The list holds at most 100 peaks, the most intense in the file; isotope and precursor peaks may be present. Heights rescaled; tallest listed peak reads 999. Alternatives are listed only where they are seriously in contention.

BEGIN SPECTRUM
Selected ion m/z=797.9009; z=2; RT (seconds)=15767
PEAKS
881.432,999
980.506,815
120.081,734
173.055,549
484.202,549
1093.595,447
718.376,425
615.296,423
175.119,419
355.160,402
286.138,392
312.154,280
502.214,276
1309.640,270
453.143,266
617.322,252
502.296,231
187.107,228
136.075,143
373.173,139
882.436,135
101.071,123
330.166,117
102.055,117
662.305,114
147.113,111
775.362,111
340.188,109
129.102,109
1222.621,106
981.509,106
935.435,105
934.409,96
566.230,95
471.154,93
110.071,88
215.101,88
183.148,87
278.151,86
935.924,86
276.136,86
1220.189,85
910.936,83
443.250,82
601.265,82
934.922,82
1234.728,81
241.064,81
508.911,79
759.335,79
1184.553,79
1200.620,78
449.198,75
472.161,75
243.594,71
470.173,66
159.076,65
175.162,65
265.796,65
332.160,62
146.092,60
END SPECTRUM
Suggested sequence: [+43.0058]-ELSELVYTDVLDR
Match confidence: very strong
Chemical formula: C69H111N17O26
Organism: Homo sapiens
Order not fixed by the main ion series: V10-D12
Fragment matches:
102.055  E immonium
136.075  Y immonium
173.055  b1
175.119  y1
187.107  int DV-CO
215.101  int DV
286.138  b2
312.154  int LSE-H2O
330.166  int LSE
355.160  b3-H2O
373.173  b3
443.250  int LSEL
484.202  b4-H2O
502.214  b4
502.296  y4
615.296  b5
617.322  y5
718.376  y6
881.432  y7
882.436  y7 isotope
980.506  y8
981.509  y8 isotope
1093.595  y9
1222.621  y10

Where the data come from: The sample material stems from Homo sapiens. The peptides result from digestion with trypsin. Note that fragmentation was by HCD.